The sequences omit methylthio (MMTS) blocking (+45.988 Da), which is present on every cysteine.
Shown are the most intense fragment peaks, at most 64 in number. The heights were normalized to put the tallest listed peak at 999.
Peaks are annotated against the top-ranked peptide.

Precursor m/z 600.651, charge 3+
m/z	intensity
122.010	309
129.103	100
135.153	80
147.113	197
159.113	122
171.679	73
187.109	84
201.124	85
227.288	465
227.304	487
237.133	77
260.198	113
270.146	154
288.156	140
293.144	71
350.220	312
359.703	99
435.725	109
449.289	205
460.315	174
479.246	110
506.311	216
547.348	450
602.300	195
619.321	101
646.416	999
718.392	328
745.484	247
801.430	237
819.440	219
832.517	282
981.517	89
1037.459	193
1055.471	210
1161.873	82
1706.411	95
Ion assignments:
147.113  y1 +K
260.198  y2 +L
460.315  y4 +SL
547.348  y5 +S
646.416  y6 +V
745.484  y7 +V
832.517  y8 +S
981.517  y9 +C
350.220  b3 +VLH
449.289  b4 +V
506.311  b5 +G
718.392  b7 +PD
359.703  b7²⁺
819.440  b8 +T
1055.471  b10 +CS
129.103  y1-H2O
801.430  b8-H2O
1037.459  b10-H2O
159.113  SV-CO internal
187.109  SV internal
201.124  SL internal
237.133  HV internal
270.146  SSL-H2O internal
288.156  SSL internal
Match: VLHVGPDTCSVVSSLLK
Confidence: 0.99
Modifications: only the fixed ones
Elemental formula: C78H134N20O24S2
Calculated mass: 1798.9321 Da
Precursor neutral mass: 1798.931 Da
Residues whose order the peaks leave open: V1-H3, P6-D7, S14-L15

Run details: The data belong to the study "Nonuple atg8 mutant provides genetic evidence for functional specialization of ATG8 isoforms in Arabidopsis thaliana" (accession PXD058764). The sample under study is from Arabidopsis thaliana. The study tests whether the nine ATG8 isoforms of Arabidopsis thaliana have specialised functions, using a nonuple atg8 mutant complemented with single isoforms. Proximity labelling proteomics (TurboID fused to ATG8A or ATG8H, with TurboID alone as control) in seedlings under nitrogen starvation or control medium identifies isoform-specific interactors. The sample: strain: Col-0; material: seedlings, 7-day-old; extract: streptavidin pull-down of biotinylated proteins, on-bead trypsin digest. Digestion: trypsin. Note that the data were acquired on Orbitrap Exploris 480 with HCD fragmentation.